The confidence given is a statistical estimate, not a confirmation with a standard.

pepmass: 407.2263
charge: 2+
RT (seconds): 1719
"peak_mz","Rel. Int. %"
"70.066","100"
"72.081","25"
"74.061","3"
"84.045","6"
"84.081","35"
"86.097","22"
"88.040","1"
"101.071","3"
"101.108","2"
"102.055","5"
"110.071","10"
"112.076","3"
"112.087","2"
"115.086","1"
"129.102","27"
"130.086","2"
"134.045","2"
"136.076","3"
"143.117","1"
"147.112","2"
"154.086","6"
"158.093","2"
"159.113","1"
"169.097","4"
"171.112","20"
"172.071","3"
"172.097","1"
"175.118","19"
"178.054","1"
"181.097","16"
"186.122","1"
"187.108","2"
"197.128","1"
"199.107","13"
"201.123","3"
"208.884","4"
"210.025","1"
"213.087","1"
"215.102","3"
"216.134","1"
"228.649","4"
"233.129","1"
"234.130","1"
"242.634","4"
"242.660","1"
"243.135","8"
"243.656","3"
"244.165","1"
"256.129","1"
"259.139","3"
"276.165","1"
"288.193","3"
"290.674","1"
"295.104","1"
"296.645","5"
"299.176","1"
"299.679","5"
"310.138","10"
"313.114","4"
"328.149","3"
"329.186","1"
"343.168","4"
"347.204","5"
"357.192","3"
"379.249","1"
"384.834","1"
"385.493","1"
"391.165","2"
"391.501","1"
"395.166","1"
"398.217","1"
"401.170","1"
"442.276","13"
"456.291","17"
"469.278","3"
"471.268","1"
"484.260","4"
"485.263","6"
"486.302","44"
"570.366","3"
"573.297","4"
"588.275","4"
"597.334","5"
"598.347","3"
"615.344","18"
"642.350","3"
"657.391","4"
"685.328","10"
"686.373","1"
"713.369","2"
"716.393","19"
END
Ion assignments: y1 +R at 175.118, y2 +T at 276.165, y4 +PI at 486.302, y4²⁺ at 243.656, y5 +E at 615.344, y6 +T at 716.393, b2 +PT at 199.107, b3 +E at 328.149, y1-NH3 at 158.093, y2-NH3 at 259.139, y4-NH3 at 469.278, y5-H2O at 597.334, b2-H2O at 181.097, b3-H2O at 310.138, a2 at 171.112, precursor-H2O²⁺ at 398.217, immonium P at 70.066, immonium T at 74.061, immonium E-H2O at 84.045, immonium L/I at 86.097, immonium E at 102.055, immonium R-NH3 at 112.087
Top candidate: PTEPITR 99%
PTMs: none
Calculated mass: 812.4392 Da
Matched intensity: 52%
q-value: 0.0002
Protein match: Dolichol-phosphate mannosyltransferase (RAM_40000, A0A9R0P513)
Protein positions: 2-8
Organism: Amycolatopsis mediterranei
Precursor neutral mass: 812.438 Da
Order not fixed by the main ion series: P4-I5

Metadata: Sampled organism(s): Amycolatopsis mediterranei S699. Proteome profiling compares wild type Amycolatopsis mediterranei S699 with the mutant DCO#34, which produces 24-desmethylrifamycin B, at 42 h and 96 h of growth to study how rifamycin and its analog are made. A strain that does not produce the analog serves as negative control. Experimental condition: material: cells. Proteins were digested with trypsin. Measurements were performed with Q Exactive as the instrument.